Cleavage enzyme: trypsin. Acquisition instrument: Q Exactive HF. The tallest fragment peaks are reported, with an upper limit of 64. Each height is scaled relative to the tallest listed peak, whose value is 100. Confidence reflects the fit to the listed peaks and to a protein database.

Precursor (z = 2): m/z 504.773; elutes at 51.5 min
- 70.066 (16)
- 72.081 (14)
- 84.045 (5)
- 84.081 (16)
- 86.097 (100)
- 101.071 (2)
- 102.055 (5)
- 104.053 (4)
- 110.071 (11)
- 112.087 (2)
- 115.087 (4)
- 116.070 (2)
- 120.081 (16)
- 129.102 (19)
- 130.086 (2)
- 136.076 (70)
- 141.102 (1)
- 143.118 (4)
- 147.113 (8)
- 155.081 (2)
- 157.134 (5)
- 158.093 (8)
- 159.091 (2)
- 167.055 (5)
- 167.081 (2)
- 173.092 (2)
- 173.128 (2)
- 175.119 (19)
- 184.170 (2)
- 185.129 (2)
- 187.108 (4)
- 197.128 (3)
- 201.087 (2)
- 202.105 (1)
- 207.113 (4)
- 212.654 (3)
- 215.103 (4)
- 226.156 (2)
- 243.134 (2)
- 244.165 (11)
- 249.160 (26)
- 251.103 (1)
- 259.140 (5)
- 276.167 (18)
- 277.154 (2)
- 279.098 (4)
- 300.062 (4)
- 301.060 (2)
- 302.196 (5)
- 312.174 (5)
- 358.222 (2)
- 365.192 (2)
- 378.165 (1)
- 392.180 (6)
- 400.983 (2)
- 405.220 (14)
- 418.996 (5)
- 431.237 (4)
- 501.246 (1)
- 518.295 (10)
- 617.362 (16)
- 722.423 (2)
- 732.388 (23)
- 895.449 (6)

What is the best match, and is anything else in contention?
#1 LYDVLETR, confident, 99%

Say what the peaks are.
175.119 -> y1; 276.167 -> y2; 518.295 -> y4; 617.362 -> y5; 732.388 -> y6; 895.449 -> y7; 277.154 -> b2; 392.180 -> b3; 158.093 -> y1-NH3; 259.140 -> b2-H2O; 249.160 -> a2; 187.108 -> internal DV-CO; 215.103 -> internal DV; 243.134 -> internal LE; 251.103 -> internal YD-CO; 279.098 -> internal YD; 378.165 -> internal YDV; 72.081 -> imm V; 84.045 -> imm E-H2O; 86.097 -> imm L/I; 102.055 -> imm E; 112.087 -> imm R-NH3; 136.076 -> imm Y